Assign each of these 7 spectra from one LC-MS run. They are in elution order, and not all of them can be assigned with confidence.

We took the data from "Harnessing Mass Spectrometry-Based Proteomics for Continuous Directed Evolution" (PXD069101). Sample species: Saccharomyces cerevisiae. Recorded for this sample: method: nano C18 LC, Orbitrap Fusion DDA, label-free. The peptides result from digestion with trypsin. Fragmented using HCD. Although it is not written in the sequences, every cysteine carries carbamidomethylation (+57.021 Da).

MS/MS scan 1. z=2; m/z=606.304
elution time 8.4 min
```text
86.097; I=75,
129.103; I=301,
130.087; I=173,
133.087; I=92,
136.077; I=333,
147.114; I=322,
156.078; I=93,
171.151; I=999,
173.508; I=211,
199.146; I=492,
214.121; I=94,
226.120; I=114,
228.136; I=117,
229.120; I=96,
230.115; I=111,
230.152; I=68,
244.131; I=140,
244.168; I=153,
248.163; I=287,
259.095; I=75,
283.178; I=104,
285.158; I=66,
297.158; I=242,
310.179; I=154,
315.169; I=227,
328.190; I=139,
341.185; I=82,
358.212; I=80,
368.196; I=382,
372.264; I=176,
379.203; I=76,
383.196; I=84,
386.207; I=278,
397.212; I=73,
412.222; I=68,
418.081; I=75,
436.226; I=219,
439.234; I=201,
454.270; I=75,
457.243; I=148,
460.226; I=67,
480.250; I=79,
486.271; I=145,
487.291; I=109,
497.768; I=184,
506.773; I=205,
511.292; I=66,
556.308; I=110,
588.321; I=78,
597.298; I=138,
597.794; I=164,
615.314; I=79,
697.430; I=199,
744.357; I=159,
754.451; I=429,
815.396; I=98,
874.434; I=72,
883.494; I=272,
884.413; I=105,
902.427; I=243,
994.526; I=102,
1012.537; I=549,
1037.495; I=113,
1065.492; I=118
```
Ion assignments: 147.114: y_1+ +K, 310.179: y_2+ +Y, 397.212: y_3+ +S, 486.271: b_4+, 615.314: b_5+ +E, 744.357: b_6+ +E, 815.396: b_7+ +A, 902.427: b_8+ +S, 1065.492: b_9+ +Y, 129.103: y_1-H2O+, 130.087: y_1-NH3+, 379.203: y_3-H2O+, 1037.495: y_9-H2O+, 884.413: b_8-H2O+, 874.434: a_8+, 597.794: precursor-NH3++, 86.097: immonium L/I, 136.077: immonium Y
First choice: RITDEEASYK (very high)
Bond coverage: 6 of 9 | Source protein: Small ribosomal subunit protein eS4B (RPS4B, P0CX36) | Observed mass: 1210.593 Da | Termini: one end was not made by the enzyme

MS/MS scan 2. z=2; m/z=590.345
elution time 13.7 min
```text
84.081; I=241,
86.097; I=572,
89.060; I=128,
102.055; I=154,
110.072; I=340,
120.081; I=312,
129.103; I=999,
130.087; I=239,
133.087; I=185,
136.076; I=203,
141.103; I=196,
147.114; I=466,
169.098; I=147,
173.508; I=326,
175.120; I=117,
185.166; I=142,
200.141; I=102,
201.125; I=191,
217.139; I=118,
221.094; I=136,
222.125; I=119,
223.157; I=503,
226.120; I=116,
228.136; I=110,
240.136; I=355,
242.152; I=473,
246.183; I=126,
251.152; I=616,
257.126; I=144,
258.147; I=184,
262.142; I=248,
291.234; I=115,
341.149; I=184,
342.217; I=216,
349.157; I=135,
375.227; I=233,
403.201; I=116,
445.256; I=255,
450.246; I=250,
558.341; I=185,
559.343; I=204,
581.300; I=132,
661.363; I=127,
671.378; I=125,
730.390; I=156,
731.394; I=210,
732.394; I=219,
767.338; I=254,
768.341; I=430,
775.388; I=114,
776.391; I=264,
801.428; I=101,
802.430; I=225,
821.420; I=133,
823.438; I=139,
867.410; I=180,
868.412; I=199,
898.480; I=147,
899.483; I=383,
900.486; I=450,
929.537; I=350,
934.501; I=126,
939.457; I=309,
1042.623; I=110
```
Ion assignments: 147.114: y_1+ +K, 246.183: y_2+ +V, 929.537: y_9+, 1042.623: y_10+ +L, 251.152: b_2+ +HL, 821.420: b_8+, 934.501: b_9+ +I, 129.103: y_1-H2O+, 130.087: y_1-NH3+, 223.157: a_2+, 84.081: immonium K-NH3, 86.097: immonium L/I, 110.072: immonium H
First choice: HLTVSPDAIVK (very high)
Bond coverage: 5 of 10 | Source protein: Adenosine kinase (ADO1, P47143) | Observed mass: 1178.675 Da | Termini: one end was not made by the enzyme

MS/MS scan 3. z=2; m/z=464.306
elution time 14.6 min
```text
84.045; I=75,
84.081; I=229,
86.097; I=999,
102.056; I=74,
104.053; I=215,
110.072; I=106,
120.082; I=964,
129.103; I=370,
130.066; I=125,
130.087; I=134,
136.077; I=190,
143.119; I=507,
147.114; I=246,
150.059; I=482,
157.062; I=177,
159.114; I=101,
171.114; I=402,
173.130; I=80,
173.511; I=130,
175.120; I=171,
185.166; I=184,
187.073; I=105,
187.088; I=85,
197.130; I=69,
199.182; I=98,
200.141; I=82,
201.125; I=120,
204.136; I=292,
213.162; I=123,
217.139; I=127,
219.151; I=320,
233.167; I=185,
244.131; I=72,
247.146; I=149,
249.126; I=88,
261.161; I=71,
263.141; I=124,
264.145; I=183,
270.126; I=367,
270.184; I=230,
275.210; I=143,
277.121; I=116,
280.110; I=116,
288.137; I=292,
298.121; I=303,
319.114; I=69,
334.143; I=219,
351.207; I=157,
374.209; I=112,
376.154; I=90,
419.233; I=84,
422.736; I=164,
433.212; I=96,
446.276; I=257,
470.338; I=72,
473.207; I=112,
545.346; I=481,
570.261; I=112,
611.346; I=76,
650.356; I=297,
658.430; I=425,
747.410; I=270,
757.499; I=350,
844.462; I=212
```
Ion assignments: 175.120: y_1+ +R, 446.276: y_4+ +ATV, 545.346: y_5+ +V, 658.430: y_6+ +L, 757.499: y_7+ +V, 171.114: b_2+ +AV, 270.184: b_3+ +V, 143.119: a_2+, 86.097: immonium L/I
First choice: AVVLVATVR (very high)
Bond coverage: 5 of 8 | Observed mass: 926.597 Da | Termini: one end was not made by the enzyme

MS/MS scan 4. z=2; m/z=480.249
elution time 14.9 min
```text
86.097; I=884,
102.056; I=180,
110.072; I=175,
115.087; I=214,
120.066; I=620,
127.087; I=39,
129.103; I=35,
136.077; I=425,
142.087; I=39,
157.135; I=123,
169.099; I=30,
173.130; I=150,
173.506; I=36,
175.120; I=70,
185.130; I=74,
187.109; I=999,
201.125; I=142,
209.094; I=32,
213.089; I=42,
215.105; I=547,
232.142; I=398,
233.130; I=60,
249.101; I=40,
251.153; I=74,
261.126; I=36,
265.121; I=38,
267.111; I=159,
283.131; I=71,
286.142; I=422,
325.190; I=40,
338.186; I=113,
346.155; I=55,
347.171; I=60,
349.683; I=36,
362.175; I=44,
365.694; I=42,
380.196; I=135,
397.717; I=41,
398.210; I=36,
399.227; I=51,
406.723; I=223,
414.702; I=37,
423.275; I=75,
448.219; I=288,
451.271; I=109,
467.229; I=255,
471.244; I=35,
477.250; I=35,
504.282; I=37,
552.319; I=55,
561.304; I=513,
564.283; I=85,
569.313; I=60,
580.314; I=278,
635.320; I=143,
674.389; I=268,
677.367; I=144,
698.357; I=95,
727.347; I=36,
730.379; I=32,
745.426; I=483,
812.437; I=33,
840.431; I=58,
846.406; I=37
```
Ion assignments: 120.066: y_1+ +T, 283.131: y_2+ +Y, 846.406: y_7+, 201.125: b_2+ +LS, 451.271: b_4+ +LH, 580.314: b_5+ +E, 677.367: b_6+ +P, 840.431: b_7+ +Y, 102.056: y_1-H2O+, 265.121: y_2-H2O+, 362.175: y_3-H2O+, 414.702: y_7-H2O++, 173.130: a_2+, 423.275: a_4+, 552.319: a_5+, 812.437: a_7+, 471.244: precursor-H2O++, 338.186: internal SLH, 380.196: internal LHE, 467.229: internal SLHE, 477.250: internal LHEP, 86.097: immonium L/I, 110.072: immonium H, 136.077: immonium Y
First choice: LSLHEPYT (very high)
Bond coverage: 6 of 7 | Observed mass: 958.483 Da | Termini: one end was not made by the enzyme

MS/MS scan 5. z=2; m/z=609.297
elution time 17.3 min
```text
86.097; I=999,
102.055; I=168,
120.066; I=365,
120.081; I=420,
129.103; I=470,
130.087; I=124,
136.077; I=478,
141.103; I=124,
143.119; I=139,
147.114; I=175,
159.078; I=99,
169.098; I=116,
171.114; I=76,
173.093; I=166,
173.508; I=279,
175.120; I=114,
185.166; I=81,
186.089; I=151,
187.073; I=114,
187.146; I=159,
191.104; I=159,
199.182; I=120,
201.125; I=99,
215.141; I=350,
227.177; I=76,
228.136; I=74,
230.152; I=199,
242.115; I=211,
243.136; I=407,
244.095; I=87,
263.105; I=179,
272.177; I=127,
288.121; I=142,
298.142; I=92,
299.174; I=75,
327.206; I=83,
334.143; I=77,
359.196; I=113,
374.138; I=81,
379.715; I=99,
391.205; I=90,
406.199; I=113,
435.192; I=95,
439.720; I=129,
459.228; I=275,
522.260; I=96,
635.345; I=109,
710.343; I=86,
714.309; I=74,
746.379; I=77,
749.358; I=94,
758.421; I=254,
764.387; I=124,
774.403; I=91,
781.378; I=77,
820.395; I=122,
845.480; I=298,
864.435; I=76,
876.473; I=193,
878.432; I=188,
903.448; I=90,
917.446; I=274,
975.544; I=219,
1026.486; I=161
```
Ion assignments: 147.114: y_1+ +K, 749.358: y_6+, 820.395: y_7+ +A, 917.446: y_8+ +P, 459.228: y_8++, 187.073: b_2+ +AD, 129.103: y_1-H2O+, 130.087: y_1-NH3+, 159.078: a_2+, 298.142: internal PAE, 86.097: immonium L/I, 102.055: immonium E
First choice: ADLPAEMLNDK at M+1 (moderate)
Observed mass: 1216.579 Da (M+1 peak)

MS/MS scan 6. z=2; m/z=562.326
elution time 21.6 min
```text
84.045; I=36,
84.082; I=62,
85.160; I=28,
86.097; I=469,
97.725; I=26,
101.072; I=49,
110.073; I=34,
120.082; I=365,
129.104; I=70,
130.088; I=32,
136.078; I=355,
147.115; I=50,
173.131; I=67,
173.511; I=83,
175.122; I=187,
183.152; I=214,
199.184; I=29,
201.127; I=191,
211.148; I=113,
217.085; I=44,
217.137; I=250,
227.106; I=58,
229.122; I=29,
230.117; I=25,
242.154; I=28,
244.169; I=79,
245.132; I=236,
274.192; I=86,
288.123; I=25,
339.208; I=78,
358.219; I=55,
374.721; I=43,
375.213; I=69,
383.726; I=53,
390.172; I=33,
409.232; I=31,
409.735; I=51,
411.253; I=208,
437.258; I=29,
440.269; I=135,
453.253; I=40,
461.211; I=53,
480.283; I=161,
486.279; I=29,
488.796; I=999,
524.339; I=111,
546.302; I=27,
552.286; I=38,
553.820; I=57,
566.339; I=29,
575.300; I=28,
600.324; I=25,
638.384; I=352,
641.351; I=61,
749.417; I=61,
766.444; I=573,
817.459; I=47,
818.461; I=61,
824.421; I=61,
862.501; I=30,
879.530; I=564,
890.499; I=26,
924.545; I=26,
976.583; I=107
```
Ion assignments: 175.122: y_1+ +R, 274.192: y_2+ +V, 411.253: y_3+ +H, 524.339: y_4+ +I, 638.384: y_5+ +N, 766.444: y_6+ +Q, 383.726: y_6++, 879.530: y_7+ +L, 440.269: y_7++, 976.583: y_8+ +P, 488.796: y_8++, 245.132: b_2+ +FP, 358.219: b_3+ +L, 486.279: b_4+ +Q, 600.324: b_5+ +N, 749.417: y_6-NH3+, 375.213: y_6-NH3++, 862.501: y_7-NH3+, 480.283: y_8-NH3++, 217.137: a_2+, 553.820: precursor-NH3++, 183.152: internal PL-CO, 211.148: internal PL, 242.154: internal LQ, 339.208: internal PLQ, 453.253: internal PLQN, 566.339: internal PLQNI, 84.045: immonium Q-NH3, 86.097: immonium L/I, 101.072: immonium Q, 110.073: immonium H, 120.082: immonium F
First choice: FPLQNIHVR (very high)
Bond coverage: 8 of 8 | Observed mass: 1122.637 Da | Termini: one end was not made by the enzyme

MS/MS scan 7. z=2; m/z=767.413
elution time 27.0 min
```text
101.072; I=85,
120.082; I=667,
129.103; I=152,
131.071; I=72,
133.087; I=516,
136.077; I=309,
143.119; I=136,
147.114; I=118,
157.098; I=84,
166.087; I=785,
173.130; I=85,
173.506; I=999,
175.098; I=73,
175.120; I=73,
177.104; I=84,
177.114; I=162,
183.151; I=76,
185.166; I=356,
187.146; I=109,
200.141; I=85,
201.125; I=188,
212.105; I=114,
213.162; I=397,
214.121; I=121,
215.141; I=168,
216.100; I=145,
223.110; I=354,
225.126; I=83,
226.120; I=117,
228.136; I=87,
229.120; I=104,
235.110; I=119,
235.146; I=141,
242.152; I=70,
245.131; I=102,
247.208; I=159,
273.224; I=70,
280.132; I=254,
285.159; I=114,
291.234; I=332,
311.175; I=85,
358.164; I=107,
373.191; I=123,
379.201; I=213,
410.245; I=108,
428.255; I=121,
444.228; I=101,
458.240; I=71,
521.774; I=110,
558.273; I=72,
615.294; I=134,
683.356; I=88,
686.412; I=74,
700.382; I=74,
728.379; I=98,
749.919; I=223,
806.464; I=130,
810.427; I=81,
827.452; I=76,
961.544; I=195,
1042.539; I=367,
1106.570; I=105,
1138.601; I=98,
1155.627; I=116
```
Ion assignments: 166.087: y_1+ +F, 223.110: y_2+ +G, 280.132: y_3+ +G, 379.201: y_4+ +V, 1106.570: y_11+, 213.162: b_2+ +LV, 428.255: b_4+ +SQ, 1042.539: b_10+, 1155.627: b_11+ +L, 410.245: b_4-H2O+, 1138.601: b_11-NH3+, 185.166: a_2+, 214.121: internal VGG, 285.159: internal NGL, 373.191: internal PQF, 444.228: internal PQFA, 558.273: internal PQFAN, 615.294: internal PQFANG, 101.072: immonium Q, 120.082: immonium F
First choice: LVSQPQFANGLVGGF (very high)
Bond coverage: 7 of 14 | Source protein: Mitochondrial phosphate carrier protein (MIR1, P23641) | Observed mass: 1532.811 Da | Termini: one end was not made by the enzyme